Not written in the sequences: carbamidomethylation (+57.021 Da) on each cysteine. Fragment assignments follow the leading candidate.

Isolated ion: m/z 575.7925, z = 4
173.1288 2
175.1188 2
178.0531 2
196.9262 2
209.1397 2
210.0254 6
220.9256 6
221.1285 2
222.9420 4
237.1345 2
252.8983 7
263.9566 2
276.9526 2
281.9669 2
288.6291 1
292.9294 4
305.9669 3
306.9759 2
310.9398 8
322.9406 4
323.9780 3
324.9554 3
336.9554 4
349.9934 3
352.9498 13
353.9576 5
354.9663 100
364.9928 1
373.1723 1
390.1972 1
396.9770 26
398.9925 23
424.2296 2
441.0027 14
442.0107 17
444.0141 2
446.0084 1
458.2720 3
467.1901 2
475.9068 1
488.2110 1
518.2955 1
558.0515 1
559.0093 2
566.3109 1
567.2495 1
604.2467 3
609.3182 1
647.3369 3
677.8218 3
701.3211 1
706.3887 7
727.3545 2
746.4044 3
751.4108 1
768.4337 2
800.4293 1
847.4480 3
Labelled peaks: 390.1972 y3 +NEK | 518.2955 y4 +K | 647.3369 y5 +E | 746.4044 y6 +V | 847.4480 y7 +T | 424.2296 y7++ | 800.4293 y14++ | 566.3109 y15+++ +P | 237.1345 b2 +HV | 467.1901 b4 +DD | 604.2467 b5 +H | 677.8218 b12++ | 727.3545 b13++ +V | 373.1723 y3-NH3 | 209.1397 a2
Peptide call: HVDDHPPKAVEEVTVEKNEK
ID confidence: 90%
Elemental formula: C99H158N28O35 | Calculated monoisotopic mass: 2299.1444 Da | Mass error: -1.5 ppm | Intensity explained: 9% | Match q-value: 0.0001 | Measured neutral mass: 2299.141 Da | Residues the ladder does not order: H1-V2, P7-E12, N18-K20

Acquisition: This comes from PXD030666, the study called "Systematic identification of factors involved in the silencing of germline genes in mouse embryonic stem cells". The biological material was derived from Mus musculus. Sample details: material: embryonic stem cells; genotype: Usp7 knockout; treatment: anti-USP7 immunoprecipitation; extract: USP7 immunoprecipitate. Cleavage enzyme: trypsin. The measurements were made on Q Exactive Plus.